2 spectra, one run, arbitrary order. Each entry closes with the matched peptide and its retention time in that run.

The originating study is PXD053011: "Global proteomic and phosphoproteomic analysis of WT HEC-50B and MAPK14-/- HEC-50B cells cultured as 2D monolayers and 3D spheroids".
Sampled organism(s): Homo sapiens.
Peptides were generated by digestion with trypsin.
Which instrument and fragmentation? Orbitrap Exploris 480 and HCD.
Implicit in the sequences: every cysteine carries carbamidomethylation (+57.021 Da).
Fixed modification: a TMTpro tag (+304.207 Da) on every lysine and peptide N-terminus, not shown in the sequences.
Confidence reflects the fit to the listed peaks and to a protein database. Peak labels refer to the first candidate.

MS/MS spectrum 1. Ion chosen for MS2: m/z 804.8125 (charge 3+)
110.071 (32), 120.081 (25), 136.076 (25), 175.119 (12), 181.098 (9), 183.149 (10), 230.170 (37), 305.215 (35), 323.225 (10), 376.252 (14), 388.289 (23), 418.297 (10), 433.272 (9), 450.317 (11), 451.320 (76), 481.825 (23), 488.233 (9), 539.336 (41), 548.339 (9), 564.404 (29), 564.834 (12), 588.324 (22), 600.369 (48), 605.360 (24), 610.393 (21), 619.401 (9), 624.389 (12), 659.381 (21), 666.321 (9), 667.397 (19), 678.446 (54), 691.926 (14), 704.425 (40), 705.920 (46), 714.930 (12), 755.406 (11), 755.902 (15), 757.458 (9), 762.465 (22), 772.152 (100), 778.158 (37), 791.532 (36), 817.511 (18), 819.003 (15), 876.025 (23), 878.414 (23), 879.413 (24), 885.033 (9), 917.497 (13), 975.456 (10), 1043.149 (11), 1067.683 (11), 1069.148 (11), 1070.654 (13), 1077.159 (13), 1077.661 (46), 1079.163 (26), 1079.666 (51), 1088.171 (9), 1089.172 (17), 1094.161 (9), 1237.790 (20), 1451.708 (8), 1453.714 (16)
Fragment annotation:
y1	451.320
y2	564.404
y3	678.446
y4	791.532
y6	1067.683
y8	1237.790
y8(2+)	619.401
b4(2+)	588.324
b3-H3PO4(2+)	481.825
b4-H3PO4	1077.661
b4-H3PO4(2+)	539.336
b6-H3PO4(2+)	624.389
b7-H3PO4(2+)	705.920
b8-H3PO4(2+)	762.465
b9-H3PO4(2+)	819.003
b10-H3PO4(2+)	876.025
precursor-H3PO4(3+)	772.152
imm(Y)	136.076
intact tag	305.215
Leading candidate: RKS(+79.97)DGIYIINLK, 99%
RT (min): 64.2

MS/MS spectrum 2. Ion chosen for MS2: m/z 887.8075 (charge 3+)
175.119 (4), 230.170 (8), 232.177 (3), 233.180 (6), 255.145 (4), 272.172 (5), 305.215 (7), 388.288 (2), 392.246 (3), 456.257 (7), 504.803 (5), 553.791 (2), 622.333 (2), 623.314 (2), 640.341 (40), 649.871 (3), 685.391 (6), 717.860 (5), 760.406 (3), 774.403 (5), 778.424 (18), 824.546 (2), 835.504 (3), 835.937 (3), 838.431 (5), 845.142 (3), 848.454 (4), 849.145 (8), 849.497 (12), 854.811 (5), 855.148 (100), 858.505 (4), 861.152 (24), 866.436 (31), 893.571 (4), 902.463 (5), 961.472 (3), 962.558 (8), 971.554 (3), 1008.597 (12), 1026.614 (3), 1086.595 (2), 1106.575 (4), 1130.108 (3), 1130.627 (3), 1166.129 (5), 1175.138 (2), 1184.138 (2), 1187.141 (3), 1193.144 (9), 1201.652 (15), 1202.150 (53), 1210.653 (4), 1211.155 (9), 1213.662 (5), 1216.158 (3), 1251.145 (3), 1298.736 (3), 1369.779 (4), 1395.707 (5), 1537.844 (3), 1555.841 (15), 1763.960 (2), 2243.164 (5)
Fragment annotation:
y1	175.119
y2	272.172
y4	456.257
y6	640.341
y8	866.436
y9	1298.736
y9(2+)	649.871
y10	1369.779
y10(2+)	685.391
y12	1555.841
y12(2+)	778.424
y13(2+)	835.937
b1	392.246
b2	824.546
b4	1106.575
b4(2+)	553.791
y2-NH3	255.145
y6-H2O	622.333
y6-NH3	623.314
y15-H3PO4(2+)	1086.595
b3-H3PO4	893.571
b4-H3PO4	1008.597
b4-H3PO4(2+)	504.803
b8-H3PO4(2+)	849.497
b10-H3PO4(2+)	962.558
precursor-H3PO4(3+)	855.148
intact tag	305.215
Leading candidate: SKS(+79.97)DGEAKPEPSPSPR, 98%
RT (min): 34.1